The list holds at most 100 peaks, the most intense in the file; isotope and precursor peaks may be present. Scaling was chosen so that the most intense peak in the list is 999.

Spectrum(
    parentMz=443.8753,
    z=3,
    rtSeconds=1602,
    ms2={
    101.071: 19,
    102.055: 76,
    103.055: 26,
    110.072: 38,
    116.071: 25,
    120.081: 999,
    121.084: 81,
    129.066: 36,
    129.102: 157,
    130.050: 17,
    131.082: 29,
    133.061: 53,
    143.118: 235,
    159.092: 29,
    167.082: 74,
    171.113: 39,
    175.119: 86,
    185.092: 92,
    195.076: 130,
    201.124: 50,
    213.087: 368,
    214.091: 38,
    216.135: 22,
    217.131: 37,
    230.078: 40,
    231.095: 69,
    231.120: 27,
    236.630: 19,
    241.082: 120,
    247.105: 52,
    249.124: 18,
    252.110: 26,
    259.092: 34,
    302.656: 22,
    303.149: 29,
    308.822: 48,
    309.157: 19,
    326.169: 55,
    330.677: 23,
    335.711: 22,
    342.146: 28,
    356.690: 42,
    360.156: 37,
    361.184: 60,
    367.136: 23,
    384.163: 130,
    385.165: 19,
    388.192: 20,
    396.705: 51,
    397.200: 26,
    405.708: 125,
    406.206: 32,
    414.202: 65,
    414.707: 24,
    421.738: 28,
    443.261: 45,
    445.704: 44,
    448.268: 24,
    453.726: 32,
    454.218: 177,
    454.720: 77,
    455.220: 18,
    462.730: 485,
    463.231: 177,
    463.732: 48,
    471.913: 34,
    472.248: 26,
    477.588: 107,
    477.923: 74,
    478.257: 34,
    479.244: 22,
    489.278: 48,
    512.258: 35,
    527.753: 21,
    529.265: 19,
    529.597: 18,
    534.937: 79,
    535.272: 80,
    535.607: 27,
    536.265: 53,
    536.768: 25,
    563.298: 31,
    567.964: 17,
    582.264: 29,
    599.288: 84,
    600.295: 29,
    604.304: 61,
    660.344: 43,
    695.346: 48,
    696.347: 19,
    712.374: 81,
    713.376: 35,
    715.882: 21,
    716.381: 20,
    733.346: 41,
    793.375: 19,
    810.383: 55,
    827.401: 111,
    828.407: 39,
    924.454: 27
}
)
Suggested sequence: EEFPDLSKHNN (confidence 99%)
PTMs: none | Explained intensity: 63% | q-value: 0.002
Peak labels:
Imm-F 120.081
y8(2+) 462.730
int(PD) 213.087
y8(2+) iso1 463.231
y8-17(2+) 454.218
y3 384.163
b2-18 241.082
y7 827.401
int(PD-28) 185.092
y5 599.288
y6 712.374
Imm-F iso1 121.084
y8-17(2+) iso1 454.720
a1 102.055
a2 231.095
y7(2+) 414.202
int(PDL) 326.169
y9(2+) 536.265
y1 133.061
y2 247.105
int(LS) 201.124
y8(2+) iso2 463.732
y8(3+) 308.822
y6-17 695.346
y6(2+) 356.690
y2-17 230.078
y7 iso1 828.407
Imm-H 110.072
int(PD) iso1 214.091
int(FPD) 360.156
y4 512.258
y6 iso1 713.376
b2 259.092
y8-18(2+) 453.726
y5-17 582.264
y5 iso1 600.295
y8 924.454
int(HN) 252.110
y9(2+) iso1 536.768
y7(2+) iso1 414.707
y3-17 367.136
int(SK) 216.135
y9-17(2+) 527.753
y3 iso1 385.165
y8(3+) iso1 309.157
y6-17 iso1 696.347
y8-17(2+) iso2 455.220
Apparently also in the isolation window: AVGDWRKNIEDKADR [z=4] - b2 171.113, y1 175.119, y3 361.184, y4 489.278, y5 604.304, y6 733.346

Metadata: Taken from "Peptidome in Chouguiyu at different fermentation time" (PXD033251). The specimen is from Siniperca chuatsi. The study profiles the peptidome of Chouguiyu, a traditional fermented mandarin fish, after 0, 4 and 8 days of fermentation, with three samples per time point. It aims to identify ACE inhibitory peptides, their precursor proteins, and the microbes whose proteases may form them. Sample conditions: material: fermented fish (Chouguiyu); treatment: spontaneous fermentation; time: 8 days fermentation; extract: peptide extract (0.01 M HCl, ethanol deproteinised). Protease treatment was omitted before the peptides were measured. Data were collected with HCD fragmentation on Q Exactive HF.